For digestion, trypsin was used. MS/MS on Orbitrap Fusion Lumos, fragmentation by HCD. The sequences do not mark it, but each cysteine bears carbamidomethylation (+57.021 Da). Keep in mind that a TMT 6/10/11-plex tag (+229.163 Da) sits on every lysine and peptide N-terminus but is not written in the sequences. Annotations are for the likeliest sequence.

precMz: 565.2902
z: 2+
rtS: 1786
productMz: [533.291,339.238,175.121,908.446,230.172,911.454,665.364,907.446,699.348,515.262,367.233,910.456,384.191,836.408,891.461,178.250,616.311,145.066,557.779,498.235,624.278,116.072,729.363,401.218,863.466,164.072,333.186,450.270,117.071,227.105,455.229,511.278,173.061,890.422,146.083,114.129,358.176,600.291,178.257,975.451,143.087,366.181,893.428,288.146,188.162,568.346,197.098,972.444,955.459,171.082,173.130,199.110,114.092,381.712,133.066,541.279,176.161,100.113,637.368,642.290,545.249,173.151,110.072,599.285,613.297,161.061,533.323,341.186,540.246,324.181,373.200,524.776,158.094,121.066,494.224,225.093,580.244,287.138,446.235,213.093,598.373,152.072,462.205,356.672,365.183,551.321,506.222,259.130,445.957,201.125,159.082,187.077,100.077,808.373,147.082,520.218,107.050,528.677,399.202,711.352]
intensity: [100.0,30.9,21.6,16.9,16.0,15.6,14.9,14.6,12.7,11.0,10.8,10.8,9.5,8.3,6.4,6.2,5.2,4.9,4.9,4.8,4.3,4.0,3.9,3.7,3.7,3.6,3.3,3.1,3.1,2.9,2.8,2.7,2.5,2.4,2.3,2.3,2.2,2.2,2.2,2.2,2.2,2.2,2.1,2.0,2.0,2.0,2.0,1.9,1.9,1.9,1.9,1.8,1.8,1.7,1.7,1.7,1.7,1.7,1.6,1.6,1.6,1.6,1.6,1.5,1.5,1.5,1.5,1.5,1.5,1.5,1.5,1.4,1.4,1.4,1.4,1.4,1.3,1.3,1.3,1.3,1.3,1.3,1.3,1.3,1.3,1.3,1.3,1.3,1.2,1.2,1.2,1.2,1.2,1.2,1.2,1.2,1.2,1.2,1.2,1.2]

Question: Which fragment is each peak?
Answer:
| m/z | ion |
|---|---|
| 175.121 | y1 +R |
| 401.218 | y3 +PE |
| 515.262 | y4 +N |
| 616.311 | y5 +T |
| 367.233 | b1 +H |
| 729.363 | b4 +M[+15.9949]TN |
| 365.183 | b4++ |
| 955.459 | b6 +PE |
| 158.094 | y1-NH3 |
| 287.138 | y2-NH3 |
| 384.191 | y3-NH3 |
| 498.235 | y4-NH3 |
| 599.285 | y5-NH3 |
| 699.348 | y6-CH4SO |
| 450.270 | b2-CH4SO |
| 551.321 | b3-CH4SO |
| 665.364 | b4-CH4SO |
| 711.352 | b4-H2O |
| 356.672 | b4-NH3++ |
| 891.461 | b6-CH4SO |
| 339.238 | a1 |
| 533.291 | precursor-CH4SO++ |
| 110.072 | Imm-H |
| 230.172 | cleaved tag |

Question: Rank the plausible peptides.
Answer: HM[+15.9949]TNPER
Reliability: secure, 99%

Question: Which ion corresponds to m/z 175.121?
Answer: At m/z 175.121 the ion is y1, which denotes the last residue (R), charge 1+.

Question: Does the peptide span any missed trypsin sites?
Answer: None.